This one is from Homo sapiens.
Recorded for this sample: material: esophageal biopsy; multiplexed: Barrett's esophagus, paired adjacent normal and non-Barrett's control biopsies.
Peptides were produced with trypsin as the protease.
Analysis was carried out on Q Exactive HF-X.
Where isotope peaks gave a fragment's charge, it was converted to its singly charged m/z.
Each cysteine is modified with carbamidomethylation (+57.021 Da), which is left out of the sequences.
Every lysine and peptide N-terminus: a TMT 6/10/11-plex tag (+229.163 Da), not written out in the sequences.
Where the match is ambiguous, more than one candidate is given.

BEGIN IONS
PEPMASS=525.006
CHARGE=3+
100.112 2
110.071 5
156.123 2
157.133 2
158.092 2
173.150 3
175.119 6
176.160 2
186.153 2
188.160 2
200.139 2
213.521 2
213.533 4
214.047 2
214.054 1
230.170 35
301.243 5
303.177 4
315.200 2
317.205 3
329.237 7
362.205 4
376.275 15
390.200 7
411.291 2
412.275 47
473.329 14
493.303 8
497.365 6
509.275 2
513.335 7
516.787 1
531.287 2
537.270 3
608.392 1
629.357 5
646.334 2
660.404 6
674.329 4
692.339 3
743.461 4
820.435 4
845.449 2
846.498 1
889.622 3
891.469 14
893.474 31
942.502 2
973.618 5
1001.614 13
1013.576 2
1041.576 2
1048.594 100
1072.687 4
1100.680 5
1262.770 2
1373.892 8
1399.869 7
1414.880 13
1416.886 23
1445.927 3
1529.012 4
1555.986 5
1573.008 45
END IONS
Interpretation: QKTGQVPK [fairly high, 90%]
Mods: only the fixed ones
Formula: C62[13C]12H128N15[15N]3O18
Share of listed intensity explained: 26%
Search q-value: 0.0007
Source protein: E3 ubiquitin-protein ligase TRIP12 (TRIP12, Q14669)
Protein's organism: Homo sapiens
Observed mass: 1571.996 Da
Stretches of unproven order: K2-Q5
Assigned peaks: 230.170 = intact tag, 376.275 = y1, 473.329 = y2, 608.392 = y7++, 973.618 = a5, 1001.614 = b5, 1072.687 = a6, 1100.680 = b6, 1573.008 = prec